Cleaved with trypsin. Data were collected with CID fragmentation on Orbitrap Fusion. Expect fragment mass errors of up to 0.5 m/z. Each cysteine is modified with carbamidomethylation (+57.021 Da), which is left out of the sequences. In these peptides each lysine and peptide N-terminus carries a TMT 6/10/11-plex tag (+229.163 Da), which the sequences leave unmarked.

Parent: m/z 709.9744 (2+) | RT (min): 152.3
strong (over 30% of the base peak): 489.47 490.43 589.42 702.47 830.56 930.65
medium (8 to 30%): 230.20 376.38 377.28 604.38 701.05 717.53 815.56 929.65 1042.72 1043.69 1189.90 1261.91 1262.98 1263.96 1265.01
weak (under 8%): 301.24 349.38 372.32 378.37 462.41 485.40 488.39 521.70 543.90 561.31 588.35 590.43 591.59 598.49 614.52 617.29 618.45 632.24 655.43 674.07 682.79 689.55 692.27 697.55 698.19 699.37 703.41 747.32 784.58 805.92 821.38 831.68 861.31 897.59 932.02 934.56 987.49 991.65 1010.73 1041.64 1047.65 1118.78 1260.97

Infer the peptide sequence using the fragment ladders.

The uncharged mass of the precursor at m/z 709.9744 (2+) is 1417.934 Da.

y ions read from the C-terminal end; the starting point is water plus a proton (19.018):
y1 376.38: +357.36 = K(+229.16)
y2 489.47: +113.09 = L/I
y3 604.38: +114.91 = D
y4 717.53: +113.15 = L/I
y5 830.56: +113.03 = L/I
y6 929.65: +99.09 = V
y7 1042.72: +113.07 = L/I
From the final y ion to the full peptide (MH+): 376.22 = F with the terminal +229.16

b ions read from the N-terminal end; the starting point is a proton (1.007):
b1 377.28: +376.27 = F with the terminal +229.16
b3 589.42: +212.14 = a mass that would fit D + P, or L/I + V
b4 702.47: +113.05 = L/I
b5 815.56: +113.09 = L/I
b6 930.65: +115.09 = D
From the last b ion up to MH+ less water: 470.28 = a mass that would fit K(+229.16) + L/I

The peptide in the match is FLVIIDLK, at 1417.931 Da by calculation. Caveat: nothing in these steps tells L from I.

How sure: 99%
Annotation: 349.38 [a1] | 376.38 [y1] | 377.28 [b1] | 378.37 [b1 isotope] | 462.41 [a2] | 489.47 [y2] | 589.42 [b3] | 590.43 [b3 isotope] | 604.38 [y3] | 701.05 [precursor-H2O^2+] | 702.47 [b4] | 703.41 [b4 isotope] | 717.53 [y4] | 815.56 [b5] | 830.56 [y5] | 831.68 [y5 isotope] | 929.65 [y6] | 930.65 [b6] | 1042.72 [y7]